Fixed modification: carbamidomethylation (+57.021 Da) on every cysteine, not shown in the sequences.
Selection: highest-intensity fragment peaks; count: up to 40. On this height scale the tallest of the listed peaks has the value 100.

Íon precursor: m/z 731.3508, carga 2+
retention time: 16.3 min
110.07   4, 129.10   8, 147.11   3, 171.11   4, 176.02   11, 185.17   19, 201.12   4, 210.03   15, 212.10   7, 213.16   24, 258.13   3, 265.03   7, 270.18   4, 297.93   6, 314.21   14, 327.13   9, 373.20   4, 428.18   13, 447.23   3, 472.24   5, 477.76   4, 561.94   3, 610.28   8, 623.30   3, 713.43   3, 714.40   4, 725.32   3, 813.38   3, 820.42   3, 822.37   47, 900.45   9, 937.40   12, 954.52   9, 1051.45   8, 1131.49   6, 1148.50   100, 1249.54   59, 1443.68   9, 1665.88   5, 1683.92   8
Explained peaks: 447.23 is y4 | 725.32 is y6 +DY | 822.37 is y7 +P | 937.40 is y8 +D | 1051.45 is y9 +N | 1148.50 is y10 +P | 1249.54 is y11 +T | 213.16 is b2 +IV | 314.21 is b3 +T | 623.30 is b6-NH3 | 185.17 is a2 | 212.10 is int. PN | 327.13 is int. PND | 428.18 is int. TPND
Putative peptide: IVTPNDPDYNSAR [0.99]
Elemental formula: C62H96N18O23; Calculated monoisotopic mass: 1460.6896 Da; Explained intensity: 68%; Observed mass: 1460.687 Da

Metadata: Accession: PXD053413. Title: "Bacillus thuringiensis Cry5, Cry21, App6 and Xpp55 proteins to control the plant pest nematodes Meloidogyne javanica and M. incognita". The sample is from Bacillus thuringiensis. The enzyme used for digestion was trypsin. Instrument: TripleTOF 6600.